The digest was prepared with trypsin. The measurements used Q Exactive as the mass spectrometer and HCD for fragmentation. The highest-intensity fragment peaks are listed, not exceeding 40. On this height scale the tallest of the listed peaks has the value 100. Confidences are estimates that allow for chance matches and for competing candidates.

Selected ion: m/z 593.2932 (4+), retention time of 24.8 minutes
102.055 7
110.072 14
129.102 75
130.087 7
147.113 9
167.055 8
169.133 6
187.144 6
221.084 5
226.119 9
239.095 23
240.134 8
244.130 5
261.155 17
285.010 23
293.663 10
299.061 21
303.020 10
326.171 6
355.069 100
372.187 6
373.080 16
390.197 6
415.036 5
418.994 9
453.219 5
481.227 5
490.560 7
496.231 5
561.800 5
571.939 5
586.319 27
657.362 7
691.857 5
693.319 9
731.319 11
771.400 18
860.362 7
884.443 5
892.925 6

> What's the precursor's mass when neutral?
Neutral mass: 2369.144 Da; formula: (m/z − 1.00728) × 4.

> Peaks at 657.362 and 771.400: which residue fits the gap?
With a residue mass of 114.043, asparagine (N) matches the gap of 114.038.

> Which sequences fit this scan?
KKEDDDEKPYHTINAPVENK, probability 99%

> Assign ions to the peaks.
102.055 → Imm-E
110.072 → Imm-H
129.102 → b2²⁺
130.087 → y1-NH3
147.113 → y1
244.130 → y2-NH3
261.155 → y2
293.663 → y5²⁺
326.171 → internal PVE
372.187 → y3-H2O
390.197 → y3
496.231 → b12³⁺
561.800 → y10²⁺
571.939 → b14³⁺
586.319 → y5
657.362 → y6
691.857 → y12²⁺
693.319 → b11²⁺
731.319 → b6
771.400 → y7
860.362 → b7
892.925 → b15²⁺

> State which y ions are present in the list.
y1, y2, y3, y5, y6, y7, y10 and y12.

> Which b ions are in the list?
b2, b6, b7, b11, b12, b14 and b15.

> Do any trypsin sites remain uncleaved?
Cleavage was missed after K1 and K2, for a total of 2.